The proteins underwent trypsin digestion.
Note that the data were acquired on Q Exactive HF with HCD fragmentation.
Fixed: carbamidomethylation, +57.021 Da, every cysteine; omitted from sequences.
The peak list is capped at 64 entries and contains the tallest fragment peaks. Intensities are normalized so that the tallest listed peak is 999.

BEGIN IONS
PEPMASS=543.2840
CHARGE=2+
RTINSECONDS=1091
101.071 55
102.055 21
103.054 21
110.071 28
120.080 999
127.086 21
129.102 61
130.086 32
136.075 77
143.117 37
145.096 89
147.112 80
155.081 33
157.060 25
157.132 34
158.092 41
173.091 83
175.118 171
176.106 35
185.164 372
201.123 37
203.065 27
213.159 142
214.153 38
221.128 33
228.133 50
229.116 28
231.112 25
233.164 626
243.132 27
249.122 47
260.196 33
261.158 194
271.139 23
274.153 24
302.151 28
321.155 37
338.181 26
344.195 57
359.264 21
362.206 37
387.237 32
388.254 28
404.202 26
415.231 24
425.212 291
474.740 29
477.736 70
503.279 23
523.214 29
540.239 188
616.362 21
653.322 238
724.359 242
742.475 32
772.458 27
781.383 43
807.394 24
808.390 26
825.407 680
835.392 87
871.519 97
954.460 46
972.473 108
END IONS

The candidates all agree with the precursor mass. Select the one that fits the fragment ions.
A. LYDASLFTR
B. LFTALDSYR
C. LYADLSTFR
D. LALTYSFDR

Selected: B, LFTALDSYR. Ion types: b and y; matched: 2 for A, 10 for B, 2 for C and 2 for D.

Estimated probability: 99%
Peak labels:
immonium F	120.08
immonium Y	136.08
TA-CO internal	145.10
TA-H2O internal	155.08
y1-NH3	158.09
TA internal	173.09
y1	175.12
LD-CO internal	201.12
DS internal	203.07
FT-CO internal	221.13
LD internal	229.12
FT-H2O internal	231.11
a2	233.16
FT internal	249.12
b2	261.16
y2-NH3	321.16
y2	338.18
b3-H2O	344.20
b3	362.21
y7-H2O^2	404.20
b4-H2O	415.23
y3	425.21
y8-H2O^2	477.74
y4-NH3	523.21
y4	540.24
y5	653.32
y6	724.36
y7-H2O	807.39
y7	825.41
y8-H2O	954.46
y8	972.47